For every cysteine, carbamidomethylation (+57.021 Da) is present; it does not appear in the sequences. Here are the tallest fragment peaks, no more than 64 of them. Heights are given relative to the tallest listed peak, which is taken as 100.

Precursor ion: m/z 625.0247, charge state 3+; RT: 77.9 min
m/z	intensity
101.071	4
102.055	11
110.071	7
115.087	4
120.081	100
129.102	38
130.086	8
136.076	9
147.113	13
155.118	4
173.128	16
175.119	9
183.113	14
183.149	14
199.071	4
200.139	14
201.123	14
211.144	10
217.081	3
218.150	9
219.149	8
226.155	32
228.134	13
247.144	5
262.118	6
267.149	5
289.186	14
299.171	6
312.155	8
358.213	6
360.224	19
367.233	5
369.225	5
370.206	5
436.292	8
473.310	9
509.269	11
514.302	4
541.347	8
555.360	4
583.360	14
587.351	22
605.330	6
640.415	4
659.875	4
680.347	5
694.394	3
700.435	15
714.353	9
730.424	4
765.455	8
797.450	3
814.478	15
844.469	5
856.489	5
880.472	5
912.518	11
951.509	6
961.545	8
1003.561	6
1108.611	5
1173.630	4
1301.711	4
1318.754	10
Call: LSEPKPIFFNLNIAAAK (99%)
Mods: none
Theoretical neutral mass: 1872.0509 Da
Error: +0.7 ppm
Bonds covered: 12 of 16
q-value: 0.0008
Species: Homo sapiens
Order not shown by the fragments: L1-S2, E3-K5, P6-I7
Explained peaks:
101.071	4	unknown
102.055	11	imm(E)
110.071	7	unknown
115.087	4	unknown
120.081	100	imm(F)
129.102	38	y1-H2O
130.086	8	y1-NH3
136.076	9	unknown
147.113	13	y1
155.118	4	unknown
173.128	16	a2
175.119	9	unknown
183.113	14	b2-H2O
183.149	14	int(PI-CO)
199.071	4	int(SE-H2O)
200.139	14	y2-H2O
201.123	14	b2
211.144	10	int(PI)
217.081	3	int(SE)
218.150	9	y2
219.149	8	unknown
226.155	32	int(PK)
228.134	13	int(NL)
247.144	5	unknown
262.118	6	int(FN)
267.149	5	unknown
289.186	14	y3
299.171	6	int(NIA)
312.155	8	b3-H2O
358.213	6	int(PIF)
360.224	19	y4
367.233	5	unknown
369.225	5	unknown
370.206	5	int(NIAA)
436.292	8	int(PKPI)
473.310	9	y5
509.269	11	unknown
514.302	4	unknown
541.347	8	unknown
555.360	4	unknown
583.360	14	int(PKPIF)
587.351	22	y6
605.330	6	unknown
640.415	4	unknown
659.875	4	y12++
680.347	5	unknown
694.394	3	unknown
700.435	15	y7
714.353	9	unknown
730.424	4	int(PKPIFF)
765.455	8	b7
797.450	3	y8-NH3
814.478	15	y8
844.469	5	unknown
856.489	5	unknown
880.472	5	unknown
912.518	11	b8
951.509	6	unknown
961.545	8	y9
1003.561	6	unknown
1108.611	5	y10
1173.630	4	b10
1301.711	4	unknown
1318.754	10	y12

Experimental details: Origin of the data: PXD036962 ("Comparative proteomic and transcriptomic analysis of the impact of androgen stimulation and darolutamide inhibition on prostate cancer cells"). The biological source of the sample is Homo sapiens. The sample: strain: VCaP; material: prostate cancer cell line. enzyme=trypsin. Fragmentation was carried out by HCD, with Q Exactive Plus as the instrument.